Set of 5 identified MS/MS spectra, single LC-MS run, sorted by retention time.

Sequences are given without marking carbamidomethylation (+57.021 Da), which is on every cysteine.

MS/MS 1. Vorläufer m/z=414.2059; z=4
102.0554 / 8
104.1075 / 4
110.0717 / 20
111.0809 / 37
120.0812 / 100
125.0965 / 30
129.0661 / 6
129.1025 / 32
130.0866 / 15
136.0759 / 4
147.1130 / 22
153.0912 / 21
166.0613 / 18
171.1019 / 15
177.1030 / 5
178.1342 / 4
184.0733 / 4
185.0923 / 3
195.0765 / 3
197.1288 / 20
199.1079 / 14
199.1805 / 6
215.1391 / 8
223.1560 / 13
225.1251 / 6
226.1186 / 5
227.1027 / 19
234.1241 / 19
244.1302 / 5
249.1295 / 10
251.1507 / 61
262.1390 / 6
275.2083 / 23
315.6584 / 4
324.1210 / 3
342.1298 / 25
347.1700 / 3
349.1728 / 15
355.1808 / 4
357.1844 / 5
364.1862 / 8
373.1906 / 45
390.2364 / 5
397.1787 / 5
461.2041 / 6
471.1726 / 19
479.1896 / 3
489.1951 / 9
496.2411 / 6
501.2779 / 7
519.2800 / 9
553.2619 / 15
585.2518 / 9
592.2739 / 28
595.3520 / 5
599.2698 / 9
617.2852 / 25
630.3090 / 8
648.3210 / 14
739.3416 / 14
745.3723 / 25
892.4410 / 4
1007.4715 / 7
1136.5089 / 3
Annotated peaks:
y1 +K	147.1130
y2 +K	275.2083
y3 +D	390.2364
y4 +E	519.2800
y5 +E	648.3210
y6 +P	745.3723
y6^2	373.1906
y6^3	249.1295
y7 +F	892.4410
y8 +D	1007.4715
y9 +E	1136.5089
y10^2 +P	617.2852
y1-H2O	129.1025
y1-NH3	130.0866
y5-H2O	630.3090
y5-H2O^2	315.6584
y6-H2O^2	364.1862
b4-NH3	501.2779
internal PED-H2O	324.1210
internal PED	342.1298
internal PEED	471.1726
internal HPED	479.1896
internal PEDF	489.1951
internal PEEDK	599.2698
immonium E	102.0554
immonium H	110.0717
immonium F	120.0812
Shortlist: {"[Acetyl]-KLHPEDFPEEDKK": "90%"}
Modified residues: acetylation on the N-terminus; Mass error: -6.1 ppm; Cleavages seen: 10 of 12; Neutral mass: 1652.794 Da

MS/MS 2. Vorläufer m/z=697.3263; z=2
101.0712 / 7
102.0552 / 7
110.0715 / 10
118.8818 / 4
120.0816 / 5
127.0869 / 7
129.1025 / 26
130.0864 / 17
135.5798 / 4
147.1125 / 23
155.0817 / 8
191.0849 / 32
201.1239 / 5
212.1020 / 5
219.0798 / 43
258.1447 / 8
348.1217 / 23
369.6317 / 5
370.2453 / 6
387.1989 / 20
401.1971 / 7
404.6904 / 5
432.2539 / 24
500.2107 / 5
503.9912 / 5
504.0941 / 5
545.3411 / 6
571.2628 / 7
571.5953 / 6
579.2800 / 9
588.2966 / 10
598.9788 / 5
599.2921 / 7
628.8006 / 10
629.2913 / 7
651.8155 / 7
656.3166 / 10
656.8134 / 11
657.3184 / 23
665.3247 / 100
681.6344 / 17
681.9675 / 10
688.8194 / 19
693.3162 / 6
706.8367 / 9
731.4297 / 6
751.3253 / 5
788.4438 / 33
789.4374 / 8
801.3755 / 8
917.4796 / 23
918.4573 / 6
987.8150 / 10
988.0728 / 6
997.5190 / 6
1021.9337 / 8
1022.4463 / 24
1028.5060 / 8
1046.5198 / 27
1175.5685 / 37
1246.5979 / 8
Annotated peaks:
y1 +K	147.1125
y3 +RE	432.2539
y4 +I	545.3411
y5 +W	731.4297
y6 +G	788.4438
y7 +E	917.4796
y8 +E	1046.5198
y9 +E	1175.5685
y9^2	588.2966
y10 +A	1246.5979
b2 +M[Oxidation]A	219.0798
b3 +E	348.1217
y1-H2O	129.1025
y1-NH3	130.0864
y2-H2O	258.1447
y8-H2O	1028.5060
y9-H2O^2	579.2800
b2-CH4SO	155.0817
a2	191.0849
precursor-CH4SO^2	665.3247
precursor-NH3^2	688.8194
immonium E	102.0552
Shortlist: {"M[Oxidation]AEEEGWIREK": "99%"}
Modified residues: oxidation on M1; Mass error: +2.6 ppm; Cleavages seen: 9 of 10; Neutral mass: 1392.638 Da

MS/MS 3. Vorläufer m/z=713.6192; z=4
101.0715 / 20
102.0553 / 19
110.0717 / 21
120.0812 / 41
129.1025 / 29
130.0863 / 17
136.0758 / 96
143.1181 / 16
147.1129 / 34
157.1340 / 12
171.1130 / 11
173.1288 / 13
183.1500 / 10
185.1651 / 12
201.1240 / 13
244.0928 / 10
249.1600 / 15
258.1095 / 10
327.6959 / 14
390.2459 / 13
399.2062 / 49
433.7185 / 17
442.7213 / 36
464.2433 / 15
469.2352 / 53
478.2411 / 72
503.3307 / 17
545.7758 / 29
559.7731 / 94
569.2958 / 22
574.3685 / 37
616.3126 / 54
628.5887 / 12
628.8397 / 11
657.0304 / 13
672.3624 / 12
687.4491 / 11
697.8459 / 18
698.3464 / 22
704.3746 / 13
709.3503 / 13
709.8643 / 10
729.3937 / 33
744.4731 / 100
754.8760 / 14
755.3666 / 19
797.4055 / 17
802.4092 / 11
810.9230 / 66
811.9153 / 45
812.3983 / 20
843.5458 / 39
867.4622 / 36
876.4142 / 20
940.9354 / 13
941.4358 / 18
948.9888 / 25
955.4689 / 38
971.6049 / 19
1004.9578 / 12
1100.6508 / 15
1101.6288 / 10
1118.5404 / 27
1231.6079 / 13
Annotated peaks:
y1 +K	147.1129
y3 +RS	390.2459
y4 +I	503.3307
y5 +A	574.3685
y6 +L	687.4491
y7 +G	744.4731
y8 +V	843.5458
y9 +Q	971.6049
y10 +E	1100.6508
y12^2 +NE	672.3624
y13^2 +N	729.3937
y14^2 +Y	810.9230
y15^2 +L	867.4622
y16^2 +Y	948.9888
b5	569.2958
b7 +ID	797.4055
b7^2	399.2062
b8^2 +S	442.7213
b9 +A	955.4689
b9^2	478.2411
b10 +Y	1118.5404
b10^2	559.7731
b11 +L	1231.6079
b11^2	616.3126
b12^2 +Y	697.8459
b13^2 +N	754.8760
b15^2 +NE	876.4142
b16^2 +E	940.9354
b17^2 +Q	1004.9578
y1-H2O	129.1025
y1-NH3	130.0863
y14-NH3^2	802.4092
b8-H2O^2	433.7185
b9-H2O^2	469.2352
a2	101.0715
precursor-NH3^4	709.3503
internal GL-CO	143.1181
internal GL	171.1130
internal NE	244.0928
internal EQ	258.1095
immonium E	102.0553
immonium H	110.0717
immonium F	120.0812
immonium Y	136.0758
b12^2 iso1	698.3464
b16^2 iso1	941.4358
Shortlist: {"AGFRHIDSAYLYNNEEQVGLAIRSK": "99%"}
Modified residues: none; Mass error: +2.2 ppm; Cleavages seen: 17 of 24; Neutral mass: 2850.448 Da

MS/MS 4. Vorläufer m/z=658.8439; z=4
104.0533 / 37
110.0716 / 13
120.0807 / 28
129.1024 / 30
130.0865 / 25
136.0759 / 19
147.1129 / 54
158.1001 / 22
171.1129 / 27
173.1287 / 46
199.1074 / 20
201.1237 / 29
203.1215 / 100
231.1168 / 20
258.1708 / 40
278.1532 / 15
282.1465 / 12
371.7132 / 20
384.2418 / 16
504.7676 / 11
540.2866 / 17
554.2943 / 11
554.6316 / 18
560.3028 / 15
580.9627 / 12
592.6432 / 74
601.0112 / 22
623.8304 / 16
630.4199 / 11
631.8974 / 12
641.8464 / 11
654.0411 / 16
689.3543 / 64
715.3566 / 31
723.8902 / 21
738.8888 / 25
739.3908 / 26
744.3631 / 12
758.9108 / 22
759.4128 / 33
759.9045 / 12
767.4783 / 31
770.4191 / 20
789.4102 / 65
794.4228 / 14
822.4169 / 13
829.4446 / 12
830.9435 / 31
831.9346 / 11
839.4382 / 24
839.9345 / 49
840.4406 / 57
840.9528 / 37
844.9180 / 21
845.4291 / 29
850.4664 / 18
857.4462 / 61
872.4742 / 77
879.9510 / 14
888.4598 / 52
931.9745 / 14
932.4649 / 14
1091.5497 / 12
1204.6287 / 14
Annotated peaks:
y1 +K	147.1129
y2 +M	278.1532
y12^2	623.8304
y13^2 +M	689.3543
y14^2 +V	738.8888
y15^2 +T	789.4102
y16^2 +T	839.9345
y17^2 +P	888.4598
y17^3	592.6432
y18^2 +S	931.9745
b2 +LG	171.1129
b7	770.4191
b8 +S	857.4462
y1-H2O	129.1024
y1-NH3	130.0865
y17-NH3^2	879.9510
b8-H2O	839.4382
internal LS-CO	173.1287
internal PT	199.1074
internal LS	201.1237
internal VM-CO	203.1215
internal VM	231.1168
immonium M	104.0533
y14^2 iso1	739.3908
y16^2 iso1	840.4406
Shortlist: {"LGTRNDLSPTTVMSEGARNIVAAMK": "90%"}
Modified residues: none; Mass error: -0.3 ppm; Cleavages seen: 10 of 24; Neutral mass: 2631.346 Da

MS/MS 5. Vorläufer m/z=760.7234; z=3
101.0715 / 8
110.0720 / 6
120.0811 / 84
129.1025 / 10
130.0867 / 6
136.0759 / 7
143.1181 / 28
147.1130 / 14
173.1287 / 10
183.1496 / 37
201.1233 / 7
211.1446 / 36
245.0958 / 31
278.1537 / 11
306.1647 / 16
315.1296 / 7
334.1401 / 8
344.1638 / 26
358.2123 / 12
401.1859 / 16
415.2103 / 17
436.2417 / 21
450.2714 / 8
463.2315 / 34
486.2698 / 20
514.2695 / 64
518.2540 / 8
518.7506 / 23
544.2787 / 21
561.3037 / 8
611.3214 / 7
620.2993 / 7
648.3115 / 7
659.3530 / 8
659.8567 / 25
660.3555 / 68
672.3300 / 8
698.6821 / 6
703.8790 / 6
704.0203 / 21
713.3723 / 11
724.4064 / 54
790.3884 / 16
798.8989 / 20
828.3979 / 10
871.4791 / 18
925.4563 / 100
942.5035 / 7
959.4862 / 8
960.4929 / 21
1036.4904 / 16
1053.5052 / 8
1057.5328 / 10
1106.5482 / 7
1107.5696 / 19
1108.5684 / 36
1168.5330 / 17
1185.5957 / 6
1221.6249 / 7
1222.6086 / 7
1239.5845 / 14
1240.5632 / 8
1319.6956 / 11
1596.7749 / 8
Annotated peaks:
y1 +K	147.1130
y2 +M	278.1537
y3 +H	415.2103
y6 +NIA	713.3723
y7 +D	828.3979
y8 +P	925.4563
y8^2	463.2315
y9 +Q	1053.5052
y10 +D	1168.5330
y11 +A	1239.5845
y11^2	620.2993
y14 +PLF	1596.7749
y14^2	798.8989
y19^3	704.0203
b5	514.2695
y1-H2O	129.1025
y1-NH3	130.0867
y9-NH3	1036.4904
y9-H2O^2	518.2540
y9-NH3^2	518.7506
y14-NH3^2	790.3884
b5-CH4SO	450.2714
a2	143.1181
internal IP-CO	183.1496
internal IP	211.1446
internal PM[Oxidation]	245.0958
internal ADQ	315.1296
internal FAD	334.1401
internal PM[Oxidation]V	344.1638
internal PLF	358.2123
internal PM[Oxidation]VG	401.1859
internal PLFAD	544.2787
internal PM[Oxidation]VGIP	611.3214
internal PDNIAH	648.3115
immonium Q	101.0715
immonium H	110.0720
immonium F	120.0811
Shortlist: {"GIPM[Oxidation]VGIPLFADQPDNIAHMK": "99%"}
Modified residues: oxidation on M4; Mass error: +1.8 ppm; Cleavages seen: 12 of 20; Neutral mass: 2279.148 Da

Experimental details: The material is from Homo sapiens. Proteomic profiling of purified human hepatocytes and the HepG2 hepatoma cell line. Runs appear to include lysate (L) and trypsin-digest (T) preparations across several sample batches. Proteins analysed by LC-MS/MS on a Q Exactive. Recorded for this sample: method: Q Exactive, LC-MS/MS. The peptide ions were fragmented by HCD.